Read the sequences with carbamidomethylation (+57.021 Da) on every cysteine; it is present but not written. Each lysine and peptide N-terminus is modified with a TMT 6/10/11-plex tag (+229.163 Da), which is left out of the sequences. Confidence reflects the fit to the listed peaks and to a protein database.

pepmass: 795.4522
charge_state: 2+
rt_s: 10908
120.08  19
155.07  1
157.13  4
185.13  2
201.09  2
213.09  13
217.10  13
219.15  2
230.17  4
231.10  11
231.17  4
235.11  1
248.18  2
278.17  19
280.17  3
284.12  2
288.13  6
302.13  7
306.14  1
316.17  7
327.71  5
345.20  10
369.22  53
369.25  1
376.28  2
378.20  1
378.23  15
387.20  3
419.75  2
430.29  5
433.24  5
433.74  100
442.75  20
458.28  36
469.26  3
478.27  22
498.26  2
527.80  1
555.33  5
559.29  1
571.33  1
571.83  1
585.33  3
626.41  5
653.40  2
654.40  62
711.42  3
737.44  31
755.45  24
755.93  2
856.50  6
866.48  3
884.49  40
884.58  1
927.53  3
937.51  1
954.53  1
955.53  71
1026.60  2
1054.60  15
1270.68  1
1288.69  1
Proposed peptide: DLPVTEAVFSALV 0.99
Mods: only the fixed ones | Elemental formula: C71[13C]4H121N14[15N]O22 | Error: -1.0 ppm | Share of listed intensity explained: 59% | Backbone bonds with an ion: 10 of 12 | Protein's organism: Homo sapiens | Order not shown by the fragments: F9-S10, L12-V13
Interpreted peaks: [(120.08, "imm(F)"), (157.13, "internal AL-CO"), (185.13, "internal AL"), (201.09, "internal EA"), (213.09, "internal TE-H2O"), (217.10, "internal FS-H2O"), (230.17, "tag ion"), (231.10, "internal TE"), (231.17, "y(2)"), (235.11, "internal FS"), (284.12, "internal TEA-H2O"), (288.13, "internal FSA-H2O"), (302.13, "internal TEA"), (306.14, "internal FSA"), (345.20, "b(1)"), (430.29, "a(2)"), (458.28, "b(2)"), (498.26, "internal PVTEA"), (555.33, "b(3)"), (626.41, "a(4)"), (654.40, "b(4)"), (737.44, "b(5)-H2O"), (755.45, "b(5)"), (856.50, "a(6)"), (866.48, "b(6)-H2O"), (884.49, "b(6)"), (927.53, "a(7)"), (937.51, "b(7)-H2O"), (955.53, "b(7)"), (1026.60, "a(8)"), (1054.60, "b(8)"), (1270.68, "b(10)-H2O"), (1288.69, "b(10)")]

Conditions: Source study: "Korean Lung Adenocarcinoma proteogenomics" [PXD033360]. The sample was prepared from Homo sapiens. Sample details: material: lung tissue; clinical group: never-smoker lung adenocarcinoma without EGFR or ALK alteration; extract: tryptic peptides, high-pH reversed-phase fraction, global proteome; fraction: 21. Enzyme used for proteolysis: trypsin. Mass spectrometer: Q Exactive. Fragmentation method: HCD.